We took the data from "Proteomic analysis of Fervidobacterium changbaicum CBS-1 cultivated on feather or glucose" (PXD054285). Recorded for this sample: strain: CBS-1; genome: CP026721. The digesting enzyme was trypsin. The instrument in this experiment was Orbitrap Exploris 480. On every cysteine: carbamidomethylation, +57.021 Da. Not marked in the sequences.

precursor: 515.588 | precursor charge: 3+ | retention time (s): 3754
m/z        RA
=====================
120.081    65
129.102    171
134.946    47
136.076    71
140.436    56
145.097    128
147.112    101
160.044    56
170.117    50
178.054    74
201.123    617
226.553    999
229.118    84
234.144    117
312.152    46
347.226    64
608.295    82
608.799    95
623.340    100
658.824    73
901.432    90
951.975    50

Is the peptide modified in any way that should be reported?
No modification to report.

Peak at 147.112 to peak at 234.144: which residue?
The spacing of 87.032 matches serine (S), whose residue mass is 87.032.

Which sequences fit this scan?
  DLTADKDYFELSK [firm]

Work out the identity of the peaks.
mz,ion
201.12,a2
129.10,y1-H2O
234.14,y2
147.11,y1
623.34,y5
608.80,y10^2+i
901.43,y7
229.12,b2
608.30,y10^2
658.82,y11^2
136.08,immonium Y
120.08,immonium F
347.23,y3
312.15,b3-H2O

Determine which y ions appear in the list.
y1, y2, y3, y5, y7, y10 and y11.

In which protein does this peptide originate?
ABC transporter substrate-binding protein (CBS1_00235, A0ABX5QVM0), residues 101 to 113.

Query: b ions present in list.
b2.

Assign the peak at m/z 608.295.
m/z 608.295 corresponds to y10^2, i.e. the last 10 residues (ADKDYFELSK), charge 2+.